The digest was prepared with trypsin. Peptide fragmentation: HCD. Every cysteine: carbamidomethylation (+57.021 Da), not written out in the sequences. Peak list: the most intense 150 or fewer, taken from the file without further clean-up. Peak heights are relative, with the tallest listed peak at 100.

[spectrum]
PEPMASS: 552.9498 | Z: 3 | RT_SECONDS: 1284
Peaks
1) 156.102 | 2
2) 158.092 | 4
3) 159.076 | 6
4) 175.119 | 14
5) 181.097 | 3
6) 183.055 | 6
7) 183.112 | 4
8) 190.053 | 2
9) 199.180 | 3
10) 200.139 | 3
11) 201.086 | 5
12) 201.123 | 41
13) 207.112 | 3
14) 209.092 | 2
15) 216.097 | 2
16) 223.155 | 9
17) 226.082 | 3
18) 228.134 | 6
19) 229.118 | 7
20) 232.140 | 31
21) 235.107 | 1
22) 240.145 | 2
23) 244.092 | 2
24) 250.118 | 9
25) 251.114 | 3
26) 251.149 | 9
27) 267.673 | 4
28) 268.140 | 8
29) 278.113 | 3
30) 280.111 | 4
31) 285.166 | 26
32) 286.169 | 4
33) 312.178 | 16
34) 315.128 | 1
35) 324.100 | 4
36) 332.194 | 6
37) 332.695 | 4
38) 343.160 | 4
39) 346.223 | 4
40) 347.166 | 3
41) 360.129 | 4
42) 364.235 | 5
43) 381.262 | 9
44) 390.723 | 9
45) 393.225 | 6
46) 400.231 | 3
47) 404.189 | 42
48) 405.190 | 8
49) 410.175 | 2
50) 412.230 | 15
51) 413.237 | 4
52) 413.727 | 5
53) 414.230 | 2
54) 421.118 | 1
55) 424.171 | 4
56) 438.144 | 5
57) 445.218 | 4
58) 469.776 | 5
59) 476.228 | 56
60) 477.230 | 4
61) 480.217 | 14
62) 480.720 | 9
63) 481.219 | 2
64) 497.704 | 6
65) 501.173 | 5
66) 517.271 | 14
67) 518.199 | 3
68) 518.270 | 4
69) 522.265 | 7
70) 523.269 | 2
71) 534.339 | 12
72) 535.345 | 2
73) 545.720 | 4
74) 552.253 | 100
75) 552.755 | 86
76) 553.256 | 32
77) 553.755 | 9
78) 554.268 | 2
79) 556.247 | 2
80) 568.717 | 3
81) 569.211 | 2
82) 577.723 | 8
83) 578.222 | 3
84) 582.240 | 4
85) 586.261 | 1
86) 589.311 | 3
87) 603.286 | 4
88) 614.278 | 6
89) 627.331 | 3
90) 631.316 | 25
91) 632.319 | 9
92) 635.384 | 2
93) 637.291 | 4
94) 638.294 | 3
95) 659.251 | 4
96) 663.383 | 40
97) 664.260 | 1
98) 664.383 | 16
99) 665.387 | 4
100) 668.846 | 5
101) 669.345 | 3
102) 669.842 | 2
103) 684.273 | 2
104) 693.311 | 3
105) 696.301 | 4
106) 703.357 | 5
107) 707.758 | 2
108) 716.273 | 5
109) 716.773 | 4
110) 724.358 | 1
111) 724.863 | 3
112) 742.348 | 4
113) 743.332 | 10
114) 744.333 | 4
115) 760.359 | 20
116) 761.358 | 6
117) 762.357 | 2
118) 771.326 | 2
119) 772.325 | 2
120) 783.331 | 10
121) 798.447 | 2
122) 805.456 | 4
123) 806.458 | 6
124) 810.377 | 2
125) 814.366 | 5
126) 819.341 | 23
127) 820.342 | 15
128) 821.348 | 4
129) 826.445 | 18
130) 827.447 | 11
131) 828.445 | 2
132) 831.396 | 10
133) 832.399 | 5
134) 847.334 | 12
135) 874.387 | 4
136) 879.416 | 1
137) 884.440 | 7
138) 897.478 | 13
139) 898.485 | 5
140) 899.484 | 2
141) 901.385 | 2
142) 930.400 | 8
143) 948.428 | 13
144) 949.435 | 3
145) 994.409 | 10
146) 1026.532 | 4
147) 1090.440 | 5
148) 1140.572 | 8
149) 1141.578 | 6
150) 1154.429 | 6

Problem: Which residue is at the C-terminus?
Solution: Arginine [R].

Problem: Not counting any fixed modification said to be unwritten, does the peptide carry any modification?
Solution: Yes, it has acetylation on K4.

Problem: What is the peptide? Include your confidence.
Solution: {"HIIK[+42.0106]EYAENIGDGR": "probable, 95%", "[+42.0106]-HIIKEYAENIGDGR": "unlikely, 5%"}
These differ only in where the modification sits.

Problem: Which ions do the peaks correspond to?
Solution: y1 = 175.119 | y2 = 232.140 | y3 = 347.166 | y4 = 404.189 | y5 = 517.271 | y6 = 631.316 | y7 = 760.359 | y8 = 831.396 | b2 = 251.149 | b3 = 364.235 | b4 = 534.339 | b4^2 = 267.673 | b5 = 663.383 | b5^2 = 332.194 | b6 = 826.445 | b6^2 = 413.727 | b7 = 897.478 | b8 = 1026.532 | b9 = 1140.572 | b10^2 = 627.331 | y1-17 = 158.092 | y7-18 = 742.348 | y7-17 = 743.332 | y8-17 = 814.366 | b3-18 = 346.223 | a2 = 223.155 | a5 = 635.384 | a6 = 798.447 | internal-AEN = 315.128 | internal-IGDG = 343.160 | internal-IK[+42.0106]E = 413.237 | b5^2 isotope = 332.695 | y4 isotope = 405.190 | b6^2 isotope = 414.230 | y5 isotope = 518.270 | b4 isotope = 535.345 | y6 isotope = 632.319 | b5 isotope = 664.383 | b5 2nd isotope = 665.387 | y7-17 isotope = 744.333 | y7 isotope = 761.358 | y7 2nd isotope = 762.357 | b6 isotope = 827.447 | b6 2nd isotope = 828.445 | y8 isotope = 832.399 | b7 isotope = 898.485 | b7 2nd isotope = 899.484 | b9 isotope = 1141.578

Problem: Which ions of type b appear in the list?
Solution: b2, b3, b4, b5, b6, b7, b8, b9 and b10.

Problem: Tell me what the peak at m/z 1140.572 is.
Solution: The ion observed at m/z 1140.572 is b9. It represents the first 9 residues (HIIKEYAEN), charge 1+.